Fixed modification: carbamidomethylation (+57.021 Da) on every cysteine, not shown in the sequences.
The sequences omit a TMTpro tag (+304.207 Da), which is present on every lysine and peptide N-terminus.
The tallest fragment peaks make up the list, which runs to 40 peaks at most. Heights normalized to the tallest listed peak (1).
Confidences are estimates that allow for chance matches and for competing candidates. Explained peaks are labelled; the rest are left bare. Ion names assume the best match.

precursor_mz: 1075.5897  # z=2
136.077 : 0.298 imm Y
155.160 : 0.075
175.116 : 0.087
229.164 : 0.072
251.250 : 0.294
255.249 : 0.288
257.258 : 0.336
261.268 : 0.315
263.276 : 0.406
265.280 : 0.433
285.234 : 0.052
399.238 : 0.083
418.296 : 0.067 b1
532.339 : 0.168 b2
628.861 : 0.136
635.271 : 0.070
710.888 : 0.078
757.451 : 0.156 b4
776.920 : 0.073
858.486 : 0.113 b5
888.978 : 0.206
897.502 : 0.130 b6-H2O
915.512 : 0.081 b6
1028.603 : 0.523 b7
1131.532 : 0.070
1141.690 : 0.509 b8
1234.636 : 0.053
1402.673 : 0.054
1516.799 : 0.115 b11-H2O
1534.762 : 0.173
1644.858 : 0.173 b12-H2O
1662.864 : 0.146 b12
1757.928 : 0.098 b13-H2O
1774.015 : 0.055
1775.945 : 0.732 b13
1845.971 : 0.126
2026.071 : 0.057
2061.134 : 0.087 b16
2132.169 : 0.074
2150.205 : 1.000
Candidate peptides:
  LNPQTGLIDYDQLALTA (firm, 99%)
Modifications: only the fixed ones | Elemental formula: C90[13C]7H157N21[15N]2O31 | Mass error: +2.7 ppm | Share of listed intensity explained: 42% | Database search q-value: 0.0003 | Neutral mass: 2149.165 Da | Residues the ladder does not order: P3-Q4, D9-Q12, A14-T16

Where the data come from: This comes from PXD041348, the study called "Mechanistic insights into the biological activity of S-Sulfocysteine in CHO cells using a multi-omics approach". Origin (species): Cricetulus griseus. Sample details: run type: fraction series; strain: CHO-K1 GS; material: cells; extract: tryptic peptides, high pH reversed-phase fraction; fraction: fraction 3. Digestion protease: trypsin. MS/MS acquired on timsTOF Pro.